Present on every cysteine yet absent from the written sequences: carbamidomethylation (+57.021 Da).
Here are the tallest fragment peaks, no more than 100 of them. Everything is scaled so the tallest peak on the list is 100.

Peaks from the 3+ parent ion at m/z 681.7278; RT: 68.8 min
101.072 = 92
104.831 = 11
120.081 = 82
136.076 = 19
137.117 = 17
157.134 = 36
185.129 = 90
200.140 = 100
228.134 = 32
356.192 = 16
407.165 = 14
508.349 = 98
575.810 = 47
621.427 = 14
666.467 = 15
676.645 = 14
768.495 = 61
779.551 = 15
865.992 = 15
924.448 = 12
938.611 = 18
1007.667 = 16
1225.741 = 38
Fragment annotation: 508.349 y4+; 621.427 y5+; 768.495 y6+; 938.611 y8+; 1225.741 y11+; 865.992 y16++; 185.129 b2+; 157.134 a2+; 407.165 internal PGDH; 101.072 imm Q; 120.081 imm F
Likeliest peptide: IAQPGDHVSVTGIFLPILR[Label:13C(6)15N(4)]
Match probability: 0.90
Modified residues: a heavy SILAC label on R19
Calculated monoisotopic mass: 2042.1552 Da
Precursor mass error: +3.1 ppm
Cleavages seen: 7 of 18
Neutral mass: 2042.162 Da

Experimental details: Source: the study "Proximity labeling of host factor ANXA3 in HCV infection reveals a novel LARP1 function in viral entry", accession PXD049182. Experimental condition: organism: Homo sapiens; hepatitis C virus; strain: Huh7.5; material: cell lysate streptavidin pull-down; extract: biotinylated proteins, streptavidin enrichment, in-gel trypsin digest. Peptides were produced with trypsin as the protease. Instrument: Q Exactive (fragmentation by HCD).